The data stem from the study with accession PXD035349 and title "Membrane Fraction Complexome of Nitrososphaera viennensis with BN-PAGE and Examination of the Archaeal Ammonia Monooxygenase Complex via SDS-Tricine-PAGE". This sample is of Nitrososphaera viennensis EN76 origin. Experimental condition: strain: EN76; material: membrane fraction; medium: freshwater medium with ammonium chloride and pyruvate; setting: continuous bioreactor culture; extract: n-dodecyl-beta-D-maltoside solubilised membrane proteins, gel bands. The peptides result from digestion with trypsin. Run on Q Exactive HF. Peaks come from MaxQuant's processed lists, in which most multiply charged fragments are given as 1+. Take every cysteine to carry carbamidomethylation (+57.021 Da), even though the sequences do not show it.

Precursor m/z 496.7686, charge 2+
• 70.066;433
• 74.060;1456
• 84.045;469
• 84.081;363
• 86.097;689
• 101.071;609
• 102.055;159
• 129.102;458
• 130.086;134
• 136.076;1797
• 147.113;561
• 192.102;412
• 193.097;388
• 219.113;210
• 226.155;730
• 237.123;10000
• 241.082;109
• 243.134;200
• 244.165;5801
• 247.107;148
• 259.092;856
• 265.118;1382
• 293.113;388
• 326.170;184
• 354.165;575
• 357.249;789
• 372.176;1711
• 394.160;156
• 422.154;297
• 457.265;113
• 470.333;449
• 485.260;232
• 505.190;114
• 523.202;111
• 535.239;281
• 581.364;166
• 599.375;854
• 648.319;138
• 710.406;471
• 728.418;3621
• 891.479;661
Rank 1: TYEELLPK, almost certain, 99%
Chemical formula: C46H73N9O15; Monoisotopic mass: 991.5226 Da; Precursor mass error: +0.0 ppm; Intensity explained: 95%; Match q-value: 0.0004; Protein match: Archaeal A1A0-type ATP synthase, subunit C (atpC, A0A060HTY0); Protein positions: 116-123; Measured neutral mass: 991.523 Da; Order not fixed by the main ion series: none
Assignments: y1+ at 147.113 | y2+ at 244.165 | y3+ at 357.249 | y4+ at 470.333 | y5+ at 599.375 | y6+ at 728.418 | y7+ at 891.479 | b2+ at 265.118 | b3+ at 394.160 | b4+ at 523.202 | y1-H2O+ at 129.102 | y1-NH3+ at 130.086 | y2-H2O+ at 226.155 | y5-H2O+ at 581.364 | y6-H2O+ at 710.406 | b2-H2O+ at 247.107 | b4-H2O+ at 505.190 | a1+ at 74.060 | a2+ at 237.123 | int. EE-H2O at 241.082 | int. EL at 243.134 | int. EE at 259.092 | int. YE at 293.113 | int. EEL-H2O at 354.165 | int. EEL at 372.176 | int. YEE at 422.154 | int. EELL at 485.260 | int. YEEL at 535.239 | P immonium at 70.066 | E-H2O immonium at 84.045 | K-NH3 immonium at 84.081 | L/I immonium at 86.097 | E immonium at 102.055 | Y immonium at 136.076